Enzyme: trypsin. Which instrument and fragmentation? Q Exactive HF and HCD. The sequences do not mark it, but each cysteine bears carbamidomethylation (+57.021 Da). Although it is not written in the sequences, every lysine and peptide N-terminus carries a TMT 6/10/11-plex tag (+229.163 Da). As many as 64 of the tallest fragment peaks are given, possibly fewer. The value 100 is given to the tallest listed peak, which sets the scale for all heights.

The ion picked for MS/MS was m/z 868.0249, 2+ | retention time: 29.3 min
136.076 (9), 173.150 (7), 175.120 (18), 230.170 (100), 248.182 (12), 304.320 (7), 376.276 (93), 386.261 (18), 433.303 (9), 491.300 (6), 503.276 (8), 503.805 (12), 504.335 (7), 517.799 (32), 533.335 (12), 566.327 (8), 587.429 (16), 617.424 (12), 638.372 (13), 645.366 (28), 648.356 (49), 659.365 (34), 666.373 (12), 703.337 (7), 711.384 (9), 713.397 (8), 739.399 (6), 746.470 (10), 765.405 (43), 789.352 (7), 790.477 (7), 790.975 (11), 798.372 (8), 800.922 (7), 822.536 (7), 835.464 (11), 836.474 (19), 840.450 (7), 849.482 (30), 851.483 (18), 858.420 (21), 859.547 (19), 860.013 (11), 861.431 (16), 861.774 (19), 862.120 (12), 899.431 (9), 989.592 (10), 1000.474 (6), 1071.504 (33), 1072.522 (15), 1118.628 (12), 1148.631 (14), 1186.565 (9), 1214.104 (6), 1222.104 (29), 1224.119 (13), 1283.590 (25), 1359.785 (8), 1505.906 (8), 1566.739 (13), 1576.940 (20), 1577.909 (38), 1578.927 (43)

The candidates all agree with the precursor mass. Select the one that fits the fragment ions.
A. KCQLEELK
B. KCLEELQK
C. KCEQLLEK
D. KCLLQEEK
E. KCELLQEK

B
How many b and y ions does each candidate match? 4 for A, 9 for B, 5 for C, 4 for D and 7 for E.

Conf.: very strong, 98%
Fragment assignments:
- y1, 376.276
- y2, 504.335
- y3, 617.424
- y4, 746.470
- y7, 1148.631
- b1, 587.429
- b4, 989.592
- b5, 1118.628
- b7, 1359.785
- whole tag, 230.170
Looks chimeric with: GSESSKPWPDATTYGTGSASR [z=3] - y1 175.120, y9 899.431, y10 1000.474, y13 1283.590, y15 1566.739